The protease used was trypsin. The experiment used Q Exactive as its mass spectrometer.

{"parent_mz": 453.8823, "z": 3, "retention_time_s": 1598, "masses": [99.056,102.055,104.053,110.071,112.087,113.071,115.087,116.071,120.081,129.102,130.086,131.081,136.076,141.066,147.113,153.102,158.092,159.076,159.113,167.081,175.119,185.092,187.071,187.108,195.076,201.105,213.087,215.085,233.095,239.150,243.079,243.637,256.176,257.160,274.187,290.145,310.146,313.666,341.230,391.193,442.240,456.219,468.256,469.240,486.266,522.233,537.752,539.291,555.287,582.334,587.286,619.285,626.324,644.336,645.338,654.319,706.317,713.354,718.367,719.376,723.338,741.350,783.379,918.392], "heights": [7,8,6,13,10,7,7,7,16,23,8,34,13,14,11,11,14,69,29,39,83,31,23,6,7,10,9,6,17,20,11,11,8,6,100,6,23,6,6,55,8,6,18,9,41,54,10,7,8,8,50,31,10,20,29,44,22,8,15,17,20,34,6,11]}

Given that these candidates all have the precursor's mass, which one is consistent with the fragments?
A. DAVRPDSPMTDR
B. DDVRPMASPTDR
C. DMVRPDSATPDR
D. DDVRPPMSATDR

It's A: DAVRPDSPMTDR.

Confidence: confident, 99%
Fragment assignments:
y1	175.119
y2	290.145
y3	391.193
y4	522.233
y5	619.285
y5^2+	310.146
y6	706.317
y8	918.392
y9^2+	537.752
y10^2+	587.286
b2	187.071
b4	442.240
b5	539.291
b6	654.319
b7	741.350
y1-NH3	158.092
b7-H2O	723.338
a2	159.076
a6	626.324
a7	713.354
internal SP-H2O	167.081
internal SP	185.092
internal PD	213.087
internal MT-H2O	215.085
internal MT	233.095
internal VR	256.176
internal RPDS	456.219
internal VRPD	468.256
imm(M)	104.053
imm(R-NH3)	112.087